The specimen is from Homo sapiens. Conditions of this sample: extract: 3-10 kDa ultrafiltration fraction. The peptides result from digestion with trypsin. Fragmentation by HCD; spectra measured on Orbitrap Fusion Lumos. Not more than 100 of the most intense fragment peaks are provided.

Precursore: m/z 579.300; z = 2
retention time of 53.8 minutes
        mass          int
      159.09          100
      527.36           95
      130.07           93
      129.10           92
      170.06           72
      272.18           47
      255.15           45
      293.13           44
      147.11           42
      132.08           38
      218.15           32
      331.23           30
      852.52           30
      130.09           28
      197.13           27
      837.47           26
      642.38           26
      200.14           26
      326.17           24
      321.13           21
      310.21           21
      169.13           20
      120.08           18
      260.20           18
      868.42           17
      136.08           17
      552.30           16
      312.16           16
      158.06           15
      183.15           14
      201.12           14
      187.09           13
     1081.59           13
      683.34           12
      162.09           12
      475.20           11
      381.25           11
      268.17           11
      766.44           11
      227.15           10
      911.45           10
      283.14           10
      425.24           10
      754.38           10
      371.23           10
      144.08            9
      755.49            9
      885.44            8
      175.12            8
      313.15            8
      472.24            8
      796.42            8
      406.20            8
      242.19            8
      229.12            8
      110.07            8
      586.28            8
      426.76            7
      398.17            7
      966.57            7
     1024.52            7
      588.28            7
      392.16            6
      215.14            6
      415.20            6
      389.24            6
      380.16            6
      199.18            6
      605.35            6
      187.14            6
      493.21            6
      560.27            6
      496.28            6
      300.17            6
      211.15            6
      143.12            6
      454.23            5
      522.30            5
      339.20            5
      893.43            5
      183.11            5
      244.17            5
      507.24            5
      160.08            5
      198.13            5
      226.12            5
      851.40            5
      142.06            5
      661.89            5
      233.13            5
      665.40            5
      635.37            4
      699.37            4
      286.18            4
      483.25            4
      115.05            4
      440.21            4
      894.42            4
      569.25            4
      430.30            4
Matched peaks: [(147.11, "y1"), (260.20, "y2"), (389.24, "y3"), (552.30, "y4"), (766.44, "y6"), (837.47, "y7"), (158.06, "b1"), (321.13, "b2"), (392.16, "b3"), (493.21, "b4"), (129.10, "y1-H2O"), (130.09, "y1-NH3"), (242.19, "y2-H2O"), (371.23, "y3-H2O"), (475.20, "b4-H2O"), (588.28, "b5-H2O"), (130.07, "a1"), (293.13, "a2"), (268.17, "int ATI-H2O"), (286.18, "int ATI"), (406.20, "int IYE"), (507.24, "int TIYE"), (136.08, "immonium Y")]
Peptide: (+26)-MYATIYELK [0.90]
Share of listed intensity explained: 31%
Bond coverage: 8 of 8
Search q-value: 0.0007
Source protein: Neutrophil gelatinase-associated lipocalin (LCN2, P80188)
Residues: 71-79
Protein's organism: Homo sapiens
Order not shown by the fragments: none